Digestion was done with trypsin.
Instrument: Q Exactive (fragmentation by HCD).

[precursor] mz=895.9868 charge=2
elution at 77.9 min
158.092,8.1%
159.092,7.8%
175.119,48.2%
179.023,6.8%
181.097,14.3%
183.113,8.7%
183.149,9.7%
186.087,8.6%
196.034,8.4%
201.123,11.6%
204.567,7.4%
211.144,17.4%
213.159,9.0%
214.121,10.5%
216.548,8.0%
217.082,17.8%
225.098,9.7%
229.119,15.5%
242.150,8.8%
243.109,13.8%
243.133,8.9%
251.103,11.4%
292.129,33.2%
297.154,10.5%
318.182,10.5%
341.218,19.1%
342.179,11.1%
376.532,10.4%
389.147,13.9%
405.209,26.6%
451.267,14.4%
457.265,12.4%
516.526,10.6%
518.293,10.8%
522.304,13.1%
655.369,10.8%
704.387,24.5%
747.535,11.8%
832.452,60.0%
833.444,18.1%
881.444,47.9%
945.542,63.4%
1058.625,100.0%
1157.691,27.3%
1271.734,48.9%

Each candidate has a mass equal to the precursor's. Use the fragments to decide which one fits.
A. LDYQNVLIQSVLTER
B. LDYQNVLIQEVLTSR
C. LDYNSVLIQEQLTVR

It's A: LDYQNVLIQSVLTER. For the b and y ions, the match counts are 10 for A, 8 for B and 2 for C.

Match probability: 99%
Ions assigned:
m/z 1058.625: y9+
m/z 945.542: y8+
m/z 832.452: y7+
m/z 1271.734: y11+
m/z 175.119: y1+
m/z 292.129: int(YQ)
m/z 1157.691: y10+
m/z 405.209: y3+
m/z 704.387: y6+
m/z 229.119: b2+
m/z 243.109: int(QN)
m/z 201.123: a2+
m/z 342.179: int(QNV)
m/z 518.293: y4+
m/z 214.121: int(NV)
m/z 213.159: int(VL)
m/z 242.150: int(IQ)
m/z 158.092: y1-NH3+